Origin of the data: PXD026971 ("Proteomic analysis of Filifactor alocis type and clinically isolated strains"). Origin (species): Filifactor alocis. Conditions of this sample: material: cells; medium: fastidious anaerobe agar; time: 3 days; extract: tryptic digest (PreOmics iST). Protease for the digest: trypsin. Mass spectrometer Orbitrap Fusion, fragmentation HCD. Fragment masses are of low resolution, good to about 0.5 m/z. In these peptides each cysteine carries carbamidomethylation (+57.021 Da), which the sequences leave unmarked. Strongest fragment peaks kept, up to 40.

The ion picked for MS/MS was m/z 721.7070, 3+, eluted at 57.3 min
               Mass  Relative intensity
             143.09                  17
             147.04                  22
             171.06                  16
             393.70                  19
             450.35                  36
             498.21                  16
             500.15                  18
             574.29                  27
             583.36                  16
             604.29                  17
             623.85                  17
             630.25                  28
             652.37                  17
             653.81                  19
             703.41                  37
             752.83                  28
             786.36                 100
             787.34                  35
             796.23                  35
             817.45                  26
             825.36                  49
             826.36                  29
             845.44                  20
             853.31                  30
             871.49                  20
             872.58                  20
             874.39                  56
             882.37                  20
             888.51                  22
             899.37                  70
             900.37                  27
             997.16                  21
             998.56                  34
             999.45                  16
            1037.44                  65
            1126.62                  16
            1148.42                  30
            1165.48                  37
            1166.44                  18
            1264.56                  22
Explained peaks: 147.04 y1 | 874.39 y8 | 1037.44 y9 | 1165.48 y10 | 583.36 y10 2+ | 1264.56 y11 | 630.25 b6 | 786.36 b8 | 393.70 b8 2+ | 899.37 b9 | 450.35 b9 2+ | 998.56 b10 | 500.15 b10 2+ | 1126.62 b11 | 888.51 b16 2+ | 498.21 y5-H2O | 574.29 y10-H2O 2+ | 623.85 y11-H2O 2+ | 882.37 b9-NH3 | 871.49 a9 | 787.34 b8 isotope | 900.37 b9 isotope | 999.45 b10 isotope | 1166.44 y10 isotope
Sequence: RAVTDSVGIVQYNDEQAGIK, probability 90%
Precursor mass error: +1.1 ppm
Share of listed intensity explained: 65%
Bonds covered: 8 of 19
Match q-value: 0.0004
Protein match: Tryptophan--tRNA ligase (trpS, D6GSQ9)
Position in protein: 222-241
Measured neutral mass: 2162.099 Da